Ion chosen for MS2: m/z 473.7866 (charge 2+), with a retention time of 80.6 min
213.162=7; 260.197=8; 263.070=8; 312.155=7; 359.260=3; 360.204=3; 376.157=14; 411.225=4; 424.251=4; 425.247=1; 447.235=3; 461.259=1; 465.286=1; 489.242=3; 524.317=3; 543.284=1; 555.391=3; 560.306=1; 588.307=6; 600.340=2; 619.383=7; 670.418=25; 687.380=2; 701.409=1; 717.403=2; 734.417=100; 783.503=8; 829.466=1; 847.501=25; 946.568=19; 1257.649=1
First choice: VIDM[+15.9949]LVIK (confidence 99%)
Modified residues: oxidation on M4; Molecular formula: C43H79N9O12S; Precursor mass error: +1.9 ppm; Bond coverage: 5 of 7; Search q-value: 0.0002; Neutral mass: 945.559 Da; Order not fixed by the main ion series: M4-L5, I7-K8
Marked peaks: b2 = 213.162; y2 = 260.197; internal-DM[+15.9949] = 263.070; y3 = 359.260; internal-IDM[+15.9949] = 376.157; b4-CH4SO = 411.225; y7^2+ = 424.251; internal-IDM[+15.9949]L = 489.242; y5-CH4SO = 555.391; b5 = 588.307; y5 = 619.383; y6-CH4SO = 670.418; b6 = 687.380; y6 = 734.417; y7-CH4SO = 783.503; y7 = 847.501; p = 946.568

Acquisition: The sample was prepared from Xenopus laevis. The sample: material: chromatin immunoprecipitate from sperm nuclei replicated in egg extract; extract: formaldehyde cross-linked chromatin immunoprecipitation, in-gel tryptic digest. The enzyme used for digestion was trypsin. Instrument of acquisition: TripleTOF 4600.